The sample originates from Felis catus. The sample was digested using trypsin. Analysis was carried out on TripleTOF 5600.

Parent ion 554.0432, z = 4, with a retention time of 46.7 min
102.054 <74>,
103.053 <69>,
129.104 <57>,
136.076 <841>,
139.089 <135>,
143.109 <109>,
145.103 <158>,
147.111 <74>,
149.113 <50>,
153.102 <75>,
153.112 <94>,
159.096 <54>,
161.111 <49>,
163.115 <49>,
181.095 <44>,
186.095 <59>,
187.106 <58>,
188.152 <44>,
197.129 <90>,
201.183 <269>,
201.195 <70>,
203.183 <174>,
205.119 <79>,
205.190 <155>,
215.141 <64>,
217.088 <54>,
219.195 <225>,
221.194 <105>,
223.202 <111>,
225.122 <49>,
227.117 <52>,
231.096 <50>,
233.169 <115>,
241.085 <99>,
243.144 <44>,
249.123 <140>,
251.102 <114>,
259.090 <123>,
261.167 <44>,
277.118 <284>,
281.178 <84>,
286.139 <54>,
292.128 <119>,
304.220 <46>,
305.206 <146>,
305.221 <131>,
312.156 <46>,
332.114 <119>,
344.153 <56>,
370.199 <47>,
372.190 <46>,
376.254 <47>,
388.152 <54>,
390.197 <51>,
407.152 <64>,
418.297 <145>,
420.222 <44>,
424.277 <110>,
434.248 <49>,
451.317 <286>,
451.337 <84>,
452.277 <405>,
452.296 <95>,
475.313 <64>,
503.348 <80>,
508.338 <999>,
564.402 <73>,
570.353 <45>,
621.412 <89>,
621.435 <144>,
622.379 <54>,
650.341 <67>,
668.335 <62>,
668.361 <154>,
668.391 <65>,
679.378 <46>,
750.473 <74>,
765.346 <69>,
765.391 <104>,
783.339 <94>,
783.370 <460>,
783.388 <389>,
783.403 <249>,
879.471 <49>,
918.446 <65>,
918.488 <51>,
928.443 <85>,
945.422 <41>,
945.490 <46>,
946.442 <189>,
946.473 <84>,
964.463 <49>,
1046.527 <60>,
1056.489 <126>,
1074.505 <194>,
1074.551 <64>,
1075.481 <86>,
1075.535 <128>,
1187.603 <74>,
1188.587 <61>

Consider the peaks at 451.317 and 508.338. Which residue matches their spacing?
The spacing comes out at 57.021. That corresponds to glycine (G), residue mass 57.021.

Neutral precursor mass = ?
The neutral mass is 2212.144 Da, from (m/z − 1.00728) × 4.

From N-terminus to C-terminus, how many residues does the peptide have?
Residues: 13.

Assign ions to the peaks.
508.338	y2
136.076	immonium Y
452.277	b1
783.388	b4
451.317	y1
1074.505	b6
946.442	b5
668.361	b3
1056.489	b6-H2O
621.412	y3
928.443	b5-H2O
102.054	immonium E
750.473	y4
1187.603	b7
650.341	b3-H2O
918.446	a5

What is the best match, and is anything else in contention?
(+304.21)-FTDDYQLFEELGK(+304.21), 0.99

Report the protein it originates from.
calcium/calmodulin-dependent protein kinase (CAMK2G, A0ABI7ZY29), residues 10 to 22.